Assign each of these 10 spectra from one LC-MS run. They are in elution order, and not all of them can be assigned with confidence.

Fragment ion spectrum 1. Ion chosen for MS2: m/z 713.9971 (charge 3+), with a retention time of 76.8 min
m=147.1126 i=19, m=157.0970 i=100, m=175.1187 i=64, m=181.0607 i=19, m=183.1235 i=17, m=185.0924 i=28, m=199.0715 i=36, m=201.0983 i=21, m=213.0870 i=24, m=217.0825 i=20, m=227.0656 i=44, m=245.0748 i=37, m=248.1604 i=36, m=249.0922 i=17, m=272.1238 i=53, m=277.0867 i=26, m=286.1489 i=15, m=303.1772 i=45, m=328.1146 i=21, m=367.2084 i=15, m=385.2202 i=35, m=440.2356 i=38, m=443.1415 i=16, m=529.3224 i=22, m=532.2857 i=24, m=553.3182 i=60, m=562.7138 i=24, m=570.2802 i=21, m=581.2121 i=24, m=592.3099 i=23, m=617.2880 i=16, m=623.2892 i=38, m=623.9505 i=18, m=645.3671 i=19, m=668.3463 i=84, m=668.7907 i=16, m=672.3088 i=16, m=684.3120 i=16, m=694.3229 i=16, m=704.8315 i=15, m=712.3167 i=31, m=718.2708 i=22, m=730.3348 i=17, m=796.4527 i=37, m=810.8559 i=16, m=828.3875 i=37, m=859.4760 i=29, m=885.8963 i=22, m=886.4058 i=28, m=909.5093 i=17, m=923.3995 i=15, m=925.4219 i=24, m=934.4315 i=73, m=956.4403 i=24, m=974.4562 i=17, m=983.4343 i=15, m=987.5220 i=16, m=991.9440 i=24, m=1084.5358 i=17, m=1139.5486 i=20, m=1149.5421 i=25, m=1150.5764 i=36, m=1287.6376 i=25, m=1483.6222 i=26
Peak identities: 147.11 (y1 +K); 248.16 (y2 +T); 385.22 (y3 +H); 532.29 (y4 +F); 645.37 (y5 +L); 859.48 (y7 +DV); 987.52 (y8 +Q); 1150.58 (y9 +Y); 1287.64 (y10 +H); 828.39 (y13^2 +C[+57.0215]AH); 885.90 (y14^2 +D); 934.43 (y15^2 +P); 623.29 (y15^3); 991.94 (y16^2 +D); 157.10 (b2 +GV); 272.12 (b3 +D); 367.21 (y3-H2O); 925.42 (y15-H2O^2); 983.43 (y16-NH3^2); 328.11 (int(DPD)); 581.21 (int(PDC[+57.0215]AH)); 718.27 (int(PDC[+57.0215]AHH)); 886.41 (y14^2 iso1)
Potential peptides:
  GVDPDC[+57.0215]AHHYQDVLFHTK with an M+1 precursor, probability 99%
Formula: C94H135N27O29S
Backbone bonds with an ion: 13 of 17
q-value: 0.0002
Observed mass: 2138.969 Da (M+1 peak)
Order not fixed by the main ion series: G1-V2, C6-H8, D12-V13

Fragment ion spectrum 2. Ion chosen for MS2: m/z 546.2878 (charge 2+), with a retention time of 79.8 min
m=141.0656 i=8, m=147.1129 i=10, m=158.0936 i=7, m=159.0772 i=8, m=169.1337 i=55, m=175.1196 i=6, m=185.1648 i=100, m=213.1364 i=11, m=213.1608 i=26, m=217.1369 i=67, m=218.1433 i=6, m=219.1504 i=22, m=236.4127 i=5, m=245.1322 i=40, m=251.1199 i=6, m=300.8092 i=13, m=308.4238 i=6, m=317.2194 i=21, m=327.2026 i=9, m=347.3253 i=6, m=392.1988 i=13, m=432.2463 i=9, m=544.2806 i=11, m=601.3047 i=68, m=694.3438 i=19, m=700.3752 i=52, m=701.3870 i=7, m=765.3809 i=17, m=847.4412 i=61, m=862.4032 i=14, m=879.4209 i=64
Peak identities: 147.11 (y1 +K); 317.22 (y3 +GL); 432.25 (y4 +D); 694.34 (y6 +FD); 765.38 (y7 +A); 879.42 (y8 +N); 213.16 (b2 +VI); 327.20 (b3 +N); 862.40 (y8-NH3); 185.16 (a2)
Potential peptides:
  VINAFDDGLK, probability 85%
Formula: C49H78N12O16
Mass error: -4.4 ppm
Backbone bonds with an ion: 6 of 9
Observed mass: 1090.561 Da
Order not fixed by the main ion series: V1-I2, F5-D6, G8-L9

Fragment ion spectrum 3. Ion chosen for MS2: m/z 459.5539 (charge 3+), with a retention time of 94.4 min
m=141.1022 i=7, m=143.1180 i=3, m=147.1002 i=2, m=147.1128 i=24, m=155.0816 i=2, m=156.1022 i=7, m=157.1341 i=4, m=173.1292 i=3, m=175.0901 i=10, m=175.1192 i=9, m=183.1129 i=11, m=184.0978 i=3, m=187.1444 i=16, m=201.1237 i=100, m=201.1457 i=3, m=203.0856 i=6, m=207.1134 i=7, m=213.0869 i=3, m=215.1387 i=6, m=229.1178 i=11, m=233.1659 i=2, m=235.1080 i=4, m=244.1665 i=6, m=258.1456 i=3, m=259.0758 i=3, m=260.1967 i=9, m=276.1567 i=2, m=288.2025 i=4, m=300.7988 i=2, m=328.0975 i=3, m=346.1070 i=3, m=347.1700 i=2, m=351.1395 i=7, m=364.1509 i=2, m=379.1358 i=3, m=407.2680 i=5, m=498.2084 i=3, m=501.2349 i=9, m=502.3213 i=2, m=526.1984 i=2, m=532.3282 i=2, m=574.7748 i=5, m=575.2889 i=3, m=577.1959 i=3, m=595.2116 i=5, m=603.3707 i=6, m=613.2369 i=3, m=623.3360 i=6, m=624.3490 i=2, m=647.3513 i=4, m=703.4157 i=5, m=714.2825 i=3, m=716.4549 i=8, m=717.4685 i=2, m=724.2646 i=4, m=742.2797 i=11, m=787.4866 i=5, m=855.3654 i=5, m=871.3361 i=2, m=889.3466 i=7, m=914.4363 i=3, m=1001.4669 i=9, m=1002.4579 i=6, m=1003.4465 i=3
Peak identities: 147.11 (y1 +K); 260.20 (y2 +L); 407.27 (y3 +F); 623.34 (y5 +SE); 914.44 (y8 +D[-18.0106]GH); 1001.47 (y9 +S); 501.23 (y9^2); 574.77 (y10^2 +F); 229.12 (b2 +DL); 201.12 (a2); 207.11 (int(FS-CO)); 235.11 (int(FS)); 364.15 (int(SEF)); 379.14 (int(SD[-18.0106]GH))
Potential peptides:
  DLFSD[-18.0106]GHSEFLK, probability 75%
  DLFS[-18.0106]DGHSEFLK, probability 10%
Localization is not certain.
Observed mass: 1375.640 Da

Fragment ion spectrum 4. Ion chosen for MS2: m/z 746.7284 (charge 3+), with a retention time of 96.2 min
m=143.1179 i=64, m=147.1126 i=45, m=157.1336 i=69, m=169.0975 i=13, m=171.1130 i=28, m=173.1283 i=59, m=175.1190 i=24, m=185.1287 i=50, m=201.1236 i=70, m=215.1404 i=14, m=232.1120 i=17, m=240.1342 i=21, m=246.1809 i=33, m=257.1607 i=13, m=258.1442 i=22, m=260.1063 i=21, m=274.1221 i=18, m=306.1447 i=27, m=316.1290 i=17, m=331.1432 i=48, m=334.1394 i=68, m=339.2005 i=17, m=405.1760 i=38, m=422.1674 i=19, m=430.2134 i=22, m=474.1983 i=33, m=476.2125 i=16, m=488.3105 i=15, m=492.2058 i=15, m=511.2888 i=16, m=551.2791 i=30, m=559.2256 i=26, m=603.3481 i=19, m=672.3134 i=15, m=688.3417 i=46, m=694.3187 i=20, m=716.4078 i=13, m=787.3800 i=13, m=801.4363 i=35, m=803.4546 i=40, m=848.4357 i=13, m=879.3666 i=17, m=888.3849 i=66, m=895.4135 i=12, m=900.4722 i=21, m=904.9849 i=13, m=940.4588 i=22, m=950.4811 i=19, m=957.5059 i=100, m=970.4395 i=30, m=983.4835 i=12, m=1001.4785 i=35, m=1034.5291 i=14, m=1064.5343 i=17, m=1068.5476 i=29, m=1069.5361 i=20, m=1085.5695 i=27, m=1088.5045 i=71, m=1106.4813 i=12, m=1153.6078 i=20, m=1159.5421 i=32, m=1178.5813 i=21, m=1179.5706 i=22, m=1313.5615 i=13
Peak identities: 147.11 (y1 +K); 551.28 (y4 +FEQ); 688.34 (y5 +H); 801.44 (y6 +I); 957.51 (y8 +GV); 1085.57 (y9 +Q); 848.44 (y15^2); 904.98 (y16^2 +L); 1034.53 (y18^2 +C[+57.0215]V); 171.11 (b2 +AV); 331.14 (b3 +C[+57.0215]); 430.21 (b4 +V); 900.47 (b8); 1153.61 (b11 +GPV); 257.16 (y2-H2O); 258.14 (y2-NH3); 1068.55 (y9-NH3); 940.46 (b9-NH3); 143.12 (a2); 405.18 (int(FEQ))
Potential peptides:
  AVC[+57.0215]VLK[+57.0215]GDGPVQGVIHFEQK, probability 65%
Observed mass: 2237.163 Da

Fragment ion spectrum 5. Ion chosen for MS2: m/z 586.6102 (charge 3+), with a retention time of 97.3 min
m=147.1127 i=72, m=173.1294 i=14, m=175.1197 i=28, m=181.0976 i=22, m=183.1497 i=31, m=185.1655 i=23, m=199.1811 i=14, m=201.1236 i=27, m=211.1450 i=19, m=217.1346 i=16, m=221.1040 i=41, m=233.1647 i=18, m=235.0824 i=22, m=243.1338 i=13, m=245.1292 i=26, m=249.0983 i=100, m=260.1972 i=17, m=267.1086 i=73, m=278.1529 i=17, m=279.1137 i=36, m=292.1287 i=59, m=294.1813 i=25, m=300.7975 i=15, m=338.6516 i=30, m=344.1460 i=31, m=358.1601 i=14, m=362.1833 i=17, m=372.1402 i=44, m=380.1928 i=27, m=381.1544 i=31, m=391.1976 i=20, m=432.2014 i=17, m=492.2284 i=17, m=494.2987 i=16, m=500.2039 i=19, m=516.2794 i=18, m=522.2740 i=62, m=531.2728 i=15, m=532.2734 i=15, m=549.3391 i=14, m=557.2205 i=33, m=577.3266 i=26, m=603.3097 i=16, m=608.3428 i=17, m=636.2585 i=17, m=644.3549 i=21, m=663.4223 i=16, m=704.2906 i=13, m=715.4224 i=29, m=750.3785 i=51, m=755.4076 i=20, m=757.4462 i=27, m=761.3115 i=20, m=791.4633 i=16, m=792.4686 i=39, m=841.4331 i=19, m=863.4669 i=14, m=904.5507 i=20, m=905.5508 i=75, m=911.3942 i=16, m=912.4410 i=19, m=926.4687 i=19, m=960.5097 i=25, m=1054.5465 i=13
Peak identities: 147.11 (y1 +K); 294.18 (y2 +F); 494.30 (y4 +SL); 608.34 (y5 +N); 755.41 (y6 +F); 926.47 (y8 +GN); 235.08 (b2 +HN[-17.0265]); 372.14 (b3 +H); 500.20 (b4 +Q); 557.22 (b5 +G); 279.11 (b5^2); 704.29 (b6 +F); 761.31 (b7 +G); 381.15 (b7^2); 344.15 (a3)
Potential peptides:
  HN[-17.0265]HQGFGAGNFNSLFK, probability 70%
Observed mass: 1756.809 Da

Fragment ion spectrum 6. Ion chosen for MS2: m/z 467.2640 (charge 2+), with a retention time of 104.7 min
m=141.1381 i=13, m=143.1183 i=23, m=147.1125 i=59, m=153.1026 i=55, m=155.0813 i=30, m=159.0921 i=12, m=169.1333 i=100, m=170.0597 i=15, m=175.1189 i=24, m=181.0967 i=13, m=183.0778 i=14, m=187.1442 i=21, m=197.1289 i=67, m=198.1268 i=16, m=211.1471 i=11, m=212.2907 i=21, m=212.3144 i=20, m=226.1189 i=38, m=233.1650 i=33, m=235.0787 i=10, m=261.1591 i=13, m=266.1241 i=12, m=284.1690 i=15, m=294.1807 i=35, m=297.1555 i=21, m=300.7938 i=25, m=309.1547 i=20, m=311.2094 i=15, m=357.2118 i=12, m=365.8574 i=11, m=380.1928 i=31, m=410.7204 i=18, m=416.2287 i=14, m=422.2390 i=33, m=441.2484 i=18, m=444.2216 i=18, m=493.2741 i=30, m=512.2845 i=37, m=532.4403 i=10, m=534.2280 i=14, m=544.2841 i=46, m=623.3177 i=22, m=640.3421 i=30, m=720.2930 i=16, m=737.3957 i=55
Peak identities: 147.11 (y1 +K); 441.25 (y3 +FF); 512.28 (y4 +A); 737.40 (y6 +PQ); 197.13 (b2 +[+26.0157]-LG); 294.18 (b3 +P); 422.24 (b4 +Q); 493.27 (b5 +A); 640.34 (b6 +F); 623.32 (b6-NH3); 169.13 (a2); 155.08 (int(GP)); 226.12 (int(PQ)); 297.16 (int(PQA)); 444.22 (int(PQAF))
Potential peptides:
  [+26.0157]-LGPQAFFK, probability 85%
Mass error: +1.6 ppm
Backbone bonds with an ion: 6 of 7
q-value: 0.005
Observed mass: 932.513 Da
Order not fixed by the main ion series: L1-G2

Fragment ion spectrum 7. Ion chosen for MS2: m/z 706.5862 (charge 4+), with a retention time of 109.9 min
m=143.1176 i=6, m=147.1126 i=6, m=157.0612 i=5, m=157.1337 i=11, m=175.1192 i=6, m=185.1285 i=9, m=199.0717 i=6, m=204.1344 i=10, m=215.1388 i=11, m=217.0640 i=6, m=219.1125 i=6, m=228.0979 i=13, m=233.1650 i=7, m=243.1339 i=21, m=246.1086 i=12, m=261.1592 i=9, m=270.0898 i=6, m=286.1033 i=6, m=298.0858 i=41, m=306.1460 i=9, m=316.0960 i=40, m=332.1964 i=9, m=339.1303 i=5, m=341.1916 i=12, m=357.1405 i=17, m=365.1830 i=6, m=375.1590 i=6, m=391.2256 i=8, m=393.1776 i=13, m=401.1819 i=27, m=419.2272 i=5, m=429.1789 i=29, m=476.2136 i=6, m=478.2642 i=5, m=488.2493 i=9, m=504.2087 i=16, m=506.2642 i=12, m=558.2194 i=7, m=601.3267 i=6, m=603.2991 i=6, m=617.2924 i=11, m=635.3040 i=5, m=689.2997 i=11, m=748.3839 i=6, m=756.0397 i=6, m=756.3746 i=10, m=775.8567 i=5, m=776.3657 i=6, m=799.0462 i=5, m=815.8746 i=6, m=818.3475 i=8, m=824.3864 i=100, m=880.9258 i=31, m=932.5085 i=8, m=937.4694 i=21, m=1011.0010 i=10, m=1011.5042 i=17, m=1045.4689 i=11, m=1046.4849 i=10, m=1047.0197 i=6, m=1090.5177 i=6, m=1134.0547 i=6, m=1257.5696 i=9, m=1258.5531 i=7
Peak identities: 147.11 (y1 +K); 204.13 (y2 +G); 341.19 (y3 +H); 689.30 (y6 +SC[+57.0215]T); 818.35 (y7 +E); 1045.47 (y9 +NI); 775.86 (y13^2); 824.39 (y14^2 +P); 880.93 (y15^2 +L); 937.47 (y16^2 +L); 1011.00 (y17^2 +F); 756.04 (y20^3 +SSA); 799.05 (y21^3 +E); 316.10 (b3 +C[+39.9949]TA); 429.18 (b4 +L); 558.22 (b5 +E); 815.87 (y14-NH3^2); 298.09 (b3-H2O); 217.06 (a2); 401.18 (a4); 157.13 (int(AL-CO)); 185.13 (int(AL)); 215.14 (int(LE-CO)); 219.11 (int(AF)); 228.10 (int(SSA-H2O)); 233.17 (int(FL-CO)); 243.13 (int(LE)); 246.11 (int(SSA)); 261.16 (int(FL)); 306.15 (int(SAF)); 332.20 (int(AFL)); 393.18 (int(SSAF)); 419.23 (int(SAFL)); 603.30 (int(PHRPD)); 756.37 (y20^3 iso1); 1011.50 (y17^2 iso1)
Potential peptides:
  C[+39.9949]TALESSAFLLPHRPDNIESC[+57.0215]THGK, probability 70%
Observed mass: 2822.316 Da

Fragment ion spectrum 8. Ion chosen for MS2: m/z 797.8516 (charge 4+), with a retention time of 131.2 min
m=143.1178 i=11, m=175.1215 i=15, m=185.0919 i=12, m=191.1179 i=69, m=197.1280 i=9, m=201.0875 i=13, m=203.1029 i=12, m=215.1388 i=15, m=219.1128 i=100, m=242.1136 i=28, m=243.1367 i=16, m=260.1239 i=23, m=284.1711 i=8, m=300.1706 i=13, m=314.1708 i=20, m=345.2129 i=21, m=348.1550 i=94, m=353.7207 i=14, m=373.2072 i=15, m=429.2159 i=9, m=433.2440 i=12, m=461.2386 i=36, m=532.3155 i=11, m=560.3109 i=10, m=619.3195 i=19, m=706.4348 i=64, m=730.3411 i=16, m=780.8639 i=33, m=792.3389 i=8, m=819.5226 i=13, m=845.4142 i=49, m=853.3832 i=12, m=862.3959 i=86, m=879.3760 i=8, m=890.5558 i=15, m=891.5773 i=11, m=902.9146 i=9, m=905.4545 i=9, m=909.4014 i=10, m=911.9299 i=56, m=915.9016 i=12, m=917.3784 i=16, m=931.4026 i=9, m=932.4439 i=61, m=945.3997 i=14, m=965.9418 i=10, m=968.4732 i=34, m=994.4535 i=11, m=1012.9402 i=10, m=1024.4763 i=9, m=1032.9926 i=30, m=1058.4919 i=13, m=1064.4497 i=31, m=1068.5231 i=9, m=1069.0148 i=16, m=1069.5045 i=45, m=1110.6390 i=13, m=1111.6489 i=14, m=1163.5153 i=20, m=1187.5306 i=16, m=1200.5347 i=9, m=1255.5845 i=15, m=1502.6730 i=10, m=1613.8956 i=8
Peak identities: 284.17 (y2 +HK); 945.40 (y8); 1058.49 (y9 +I); 1187.53 (y10 +E); 1502.67 (y13 +SEV); 931.40 (y17^2); 1012.94 (y18^2 +Y); 917.38 (b8); 1064.45 (b9 +F); 1163.52 (b10 +V)
Potential peptides:
  GEGHPFEYFVYGAAC[+57.0215]SEVEIDC[+57.0215]LTGDHK with an M+1 precursor, probability 90%
Formula: C140H199N35O47S2
Backbone bonds with an ion: 9 of 27
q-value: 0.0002
Observed mass: 3187.377 Da (M+1 peak)
Order not fixed by the main ion series: G1-Y8, G12-C15, S16-V18, D21-D26, H27-K28

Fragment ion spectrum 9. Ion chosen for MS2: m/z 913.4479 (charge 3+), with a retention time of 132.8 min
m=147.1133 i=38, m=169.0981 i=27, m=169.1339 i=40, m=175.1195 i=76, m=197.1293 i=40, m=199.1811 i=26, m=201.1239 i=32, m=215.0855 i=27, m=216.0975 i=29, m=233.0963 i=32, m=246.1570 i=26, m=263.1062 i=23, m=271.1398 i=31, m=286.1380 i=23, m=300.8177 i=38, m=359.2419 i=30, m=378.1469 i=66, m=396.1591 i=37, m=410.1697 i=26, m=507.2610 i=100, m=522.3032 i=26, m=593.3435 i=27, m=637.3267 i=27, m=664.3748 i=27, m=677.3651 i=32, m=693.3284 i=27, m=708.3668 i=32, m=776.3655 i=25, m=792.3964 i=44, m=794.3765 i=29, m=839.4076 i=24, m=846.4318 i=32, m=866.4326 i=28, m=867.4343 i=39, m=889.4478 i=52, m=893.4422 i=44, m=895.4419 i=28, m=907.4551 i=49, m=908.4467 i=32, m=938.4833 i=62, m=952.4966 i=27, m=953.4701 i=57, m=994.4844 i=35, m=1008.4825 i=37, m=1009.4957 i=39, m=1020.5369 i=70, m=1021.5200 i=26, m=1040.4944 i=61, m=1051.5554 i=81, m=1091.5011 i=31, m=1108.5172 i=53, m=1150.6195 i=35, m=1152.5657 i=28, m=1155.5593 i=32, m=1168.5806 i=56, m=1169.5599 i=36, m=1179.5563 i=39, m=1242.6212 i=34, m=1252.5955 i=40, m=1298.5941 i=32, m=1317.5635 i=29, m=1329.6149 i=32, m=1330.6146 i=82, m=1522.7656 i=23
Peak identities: 147.11 (y1 +K); 507.26 (y4 +SC[+57.0215]I); 677.37 (y6 +AV); 792.40 (y7 +D); 893.44 (y8 +T); 994.48 (y9 +T); 1108.52 (y10 +N); 1179.56 (y11 +A); 693.33 (b6); 794.38 (b7 +T); 907.46 (b8 +I); 1020.54 (b9 +L); 1091.50 (y10-NH3); 776.37 (b7-H2O); 889.45 (b8-H2O); 286.14 (int(DAV)); 410.17 (int(FFD))
Potential peptides:
  AQHNLETILFFDEANTTDAVSC[+57.0215]IK with an M+1 precursor, probability 99%
Formula: C119H185N31O41S
Backbone bonds with an ion: 12 of 23
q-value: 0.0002
Observed mass: 2737.322 Da (M+1 peak)
Order not fixed by the main ion series: A1-E6, F10-E13, A19-V20, S21-I23

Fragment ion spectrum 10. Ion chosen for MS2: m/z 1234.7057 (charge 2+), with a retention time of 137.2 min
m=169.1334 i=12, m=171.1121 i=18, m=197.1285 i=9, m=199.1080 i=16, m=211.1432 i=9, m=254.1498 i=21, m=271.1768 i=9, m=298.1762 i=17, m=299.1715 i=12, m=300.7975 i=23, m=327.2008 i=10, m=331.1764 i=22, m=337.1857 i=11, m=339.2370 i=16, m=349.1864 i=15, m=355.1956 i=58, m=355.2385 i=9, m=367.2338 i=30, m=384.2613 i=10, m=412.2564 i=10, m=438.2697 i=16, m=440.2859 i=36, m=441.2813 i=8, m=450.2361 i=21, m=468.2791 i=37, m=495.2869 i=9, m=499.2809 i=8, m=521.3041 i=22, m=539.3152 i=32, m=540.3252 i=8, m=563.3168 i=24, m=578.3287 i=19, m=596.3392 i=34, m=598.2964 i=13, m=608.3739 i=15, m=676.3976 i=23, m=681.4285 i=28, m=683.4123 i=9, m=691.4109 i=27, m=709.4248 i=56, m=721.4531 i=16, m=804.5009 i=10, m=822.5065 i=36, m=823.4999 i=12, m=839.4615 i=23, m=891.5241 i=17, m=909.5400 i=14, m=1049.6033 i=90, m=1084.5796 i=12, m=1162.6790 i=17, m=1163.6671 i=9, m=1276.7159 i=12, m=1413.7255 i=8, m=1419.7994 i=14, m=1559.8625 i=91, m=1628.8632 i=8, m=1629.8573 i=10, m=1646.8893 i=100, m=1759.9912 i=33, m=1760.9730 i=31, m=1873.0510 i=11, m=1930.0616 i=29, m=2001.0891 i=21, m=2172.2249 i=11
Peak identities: 349.19 (y2 +W[+15.9949]K); 450.24 (y3 +T); 563.32 (y4 +L); 676.40 (y5 +L); 839.46 (y6 +Y); 1049.60 (y8 +PL); 1162.68 (y9 +L); 1276.72 (y10 +N); 1559.86 (y12 +PW); 1646.89 (y13 +S); 1759.99 (y14 +I); 1873.05 (y15 +L); 1930.06 (y16 +G); 2001.09 (y17 +A); 199.11 (b2 +TP); 298.18 (b3 +V); 355.20 (b4 +G); 468.28 (b5 +I); 539.32 (b6 +A); 596.34 (b7 +G); 709.42 (b8 +L); 822.51 (b9 +I); 909.54 (b10 +S); 1419.80 (b14); 331.18 (y2-H2O); 1628.86 (y13-H2O); 1629.86 (y13-NH3); 337.19 (b4-H2O); 521.30 (b6-H2O); 578.33 (b7-H2O); 691.41 (b8-H2O); 804.50 (b9-H2O); 891.52 (b10-H2O); 171.11 (a2); 327.20 (a4); 440.29 (a5); 681.43 (a8); 169.13 (int(PV-CO)); 197.13 (int(PV)); 211.14 (int(LP)); 254.15 (int(PVG)); 299.17 (int(GIAG)); 367.23 (int(PVGI)); 438.27 (int(NLPL))
Potential peptides:
  TPVGIAGLISPWNLPLYLLTW[+15.9949]K, probability 75%
Observed mass: 2467.397 Da

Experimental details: The sample was prepared from Rattus norvegicus. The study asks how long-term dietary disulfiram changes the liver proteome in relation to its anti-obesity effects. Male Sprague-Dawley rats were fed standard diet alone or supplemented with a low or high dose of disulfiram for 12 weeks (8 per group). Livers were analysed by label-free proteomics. The enzyme used for digestion was trypsin. The instrument in this experiment was Q Exactive; ions were fragmented by HCD.